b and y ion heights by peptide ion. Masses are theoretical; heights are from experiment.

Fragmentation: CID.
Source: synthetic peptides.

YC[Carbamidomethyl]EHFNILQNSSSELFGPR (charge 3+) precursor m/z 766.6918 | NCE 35
'272.172': 9 y2
'295.176': 1 y5++
'295.605': 1 b4++
'324.101': 1 b2
'329.193': 54 y3
'369.139': 1 b5++
'403.214': 1 y7++
'426.161': 3 b6++
'446.730': 2 y8++
'453.144': 2 b3
'476.262': 49 y4
'482.703': 8 b7++
'490.246': 2 y9++
'539.245': 25 b8++
'547.267': 10 y10++
'589.346': 36 y5
'590.203': 11 b4
'603.274': 44 b9++
'611.297': 20 y11++
'660.296': 27 b10++
'667.839': 25 y12++
'703.812': 84 b11++
'718.388': 29 y6
'724.381': 8 y13++
'737.271': 5 b5
'747.328': 29 b12++
'781.402': 4 y14++
'790.844': 9 b13++
'805.420': 54 y7
'851.314': 6 b6
'855.365': 25 b14++
'892.452': 71 y8
'911.907': 45 b15++
'923.466': 2 y16++
'964.398': 38 b7
'979.484': 35 y9
'985.441': 100 b16++
'987.987': 6 y17++
'1013.952': 28 b17++
'1068.002': 1 y18++
'1077.482': 45 b8
'1093.527': 41 y10
'1205.541': 22 b9
'1221.586': 17 y11
'1319.584': 2 b10
'1334.670': 2 y12
'1406.616': 1 b11
'1493.648': 1 b12
'1561.797': 1 y14

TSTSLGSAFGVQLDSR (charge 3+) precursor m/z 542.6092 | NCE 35
'175.119': 7 y1
'189.087': 1 b2
'189.093': 1 y3++
'245.635': 9 y4++
'262.151': 21 y2
'290.135': 2 b3
'309.664': 45 y5++
'359.198': 14 y6++
'377.167': 66 b4
'377.178': 66 y3
'387.709': 21 y7++
'461.243': 25 y8++
'490.251': 92 b5
'490.262': 92 y4
'496.762': 37 y9++
'547.272': 1 b6
'568.788': 31 y11++
'618.321': 100 y5
'625.330': 33 y12++
'634.304': 14 b7
'668.846': 22 y13++
'705.341': 12 b8
'717.389': 19 y6
'762.886': 6 y15++
'774.410': 23 y7
'852.410': 5 b9
'909.431': 7 b10
'921.479': 2 y8
'992.516': 1 y9
'1008.500': 2 b11
'1136.558': 1 b12
'1136.569': 1 y11

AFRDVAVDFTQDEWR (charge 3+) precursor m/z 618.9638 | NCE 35
'175.119': 2 y1
'181.103': 1 y2++
'188.111': 1 b3++
'219.113': 1 b2
'295.158': 1 b5++
'303.138': 1 y4++
'330.677': 5 b6++
'361.198': 56 y2
'367.167': 13 y5++
'375.214': 2 b3
'380.211': 21 b7++
'417.691': 25 y6++
'437.725': 38 b8++
'490.241': 31 y3
'491.225': 57 y7++
'511.259': 60 b9++
'548.738': 46 y8++
'561.783': 88 b10++
'589.309': 29 b5
'598.273': 32 y9++
'605.268': 87 y4
'625.812': 7 b11++
'633.791': 3 y10++
'660.346': 49 b6
'683.325': 39 y11++
'733.326': 100 y5
'740.839': 2 y12++
'747.847': 52 b13++
'759.415': 72 b7
'834.374': 72 y6
'840.886': 54 b14++
'874.442': 54 b8
'892.424': 1 y14++
'981.442': 17 y7
'1021.510': 24 b9
'1096.469': 19 y8
'1122.558': 8 b10
'1195.538': 1 y9
'1250.616': 1 b11
'1266.575': 1 y10
'1365.643': 1 y11
'1494.686': 1 b13

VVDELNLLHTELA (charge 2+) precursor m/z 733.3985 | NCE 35
'314.171': 1 b3
'332.182': 1 y3
'342.190': 1 y6++
'398.732': 1 y7++
'433.229': 2 y4
'443.214': 2 b4
'512.295': 1 y9++
'517.287': 1 b9++
'556.298': 3 b5
'567.811': 2 b10++
'570.288': 12 y5
'576.817': 1 y10++
'632.333': 55 b11++
'670.341': 3 b6
'683.372': 8 y6
'688.875': 100 b12++
'783.425': 5 b7
'796.456': 4 y7
'896.509': 11 b8
'910.499': 9 y8
'1023.583': 3 y9
'1033.568': 9 b9
'1134.615': 2 b10
'1152.626': 1 y10
'1263.658': 51 b11
'1267.653': 6 y11
'1366.721': 1 y12
'1376.742': 1 b12

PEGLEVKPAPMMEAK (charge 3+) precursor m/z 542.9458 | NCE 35
'174.100': 1 y3++
'218.150': 18 y2
'227.103': 15 b2
'239.620': 1 y4++
'284.124': 9 b3
'305.140': 2 y5++
'347.193': 2 y3
'353.667': 12 y6++
'377.211': 2 b7++
'389.185': 2 y7++
'397.208': 12 b4
'425.737': 3 b8++
'437.712': 41 y8++
'461.256': 7 b9++
'478.233': 15 y4
'501.759': 21 y9++
'526.251': 46 b5
'551.293': 10 y10++
'575.302': 3 b11++
'609.273': 15 y5
'615.815': 6 y11++
'625.319': 46 b6
'640.823': 2 b12++
'672.357': 7 y12++
'700.867': 100 y13++
'705.344': 31 b13++
'706.326': 59 y6
'740.862': 12 b14++
'753.414': 21 b7
'765.389': 37 y14++
'777.363': 6 y7
'850.467': 1 b8
'874.416': 80 y8
'921.504': 4 b9
'1002.511': 8 y9
'1101.579': 1 y10
'1149.597': 1 b11
'1280.638': 1 b12

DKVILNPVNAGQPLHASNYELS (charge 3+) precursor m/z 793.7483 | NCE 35
'228.644': 1 b4++
'244.129': 1 b2
'342.208': 1 b6++
'343.198': 1 b3
'348.177': 1 y3
'390.734': 1 b7++
'440.269': 1 b8++
'456.282': 1 b4
'460.709': 1 y8++
'497.290': 1 b9++
'511.240': 1 y4
'532.809': 2 b10++
'561.319': 2 b11++
'569.366': 3 b5
'625.283': 9 y5
'625.349': 9 b12++
'658.318': 1 y12++
'683.409': 3 b6
'730.417': 3 b14++
'780.461': 1 b7
'798.946': 1 b15++
'800.392': 1 y15++
'834.465': 1 b16++
'848.918': 2 y16++
'877.981': 1 b17++
'879.530': 2 b8
'905.940': 2 y17++
'920.411': 1 y8
'935.003': 13 b18++
'962.482': 1 y18++
'993.573': 1 b9
'1016.534': 15 b19++
'1019.024': 2 y19++
'1033.495': 1 y9
'1064.610': 1 b10
'1068.558': 1 y20++
'1081.055': 100 b20++
'1121.631': 1 b11
'1130.548': 2 y10
'1132.605': 1 y21++
'1137.598': 4 b21++
'1249.690': 3 b12
'1258.606': 1 y11
'1315.628': 1 y12
'1386.665': 1 y13
'1459.827': 1 b14
'1500.708': 1 y14

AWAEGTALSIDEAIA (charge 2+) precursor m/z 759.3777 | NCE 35
'258.124': 3 b2
'274.176': 2 y3
'329.161': 5 b3
'403.219': 3 y4
'458.203': 9 b4
'515.225': 4 b5
'518.246': 17 y5
'616.273': 16 b6
'631.330': 14 y6
'687.310': 19 b7
'718.362': 63 y7
'800.394': 70 b8
'831.446': 15 y8
'887.426': 14 b9
'902.483': 18 y9
'1000.510': 22 b10
'1003.531': 3 y10
'1060.552': 7 y11
'1115.537': 5 b11
'1189.595': 8 y12
'1244.579': 9 b12
'1260.632': 1 y13
'1315.616': 100 b13
'1428.701': 1 b14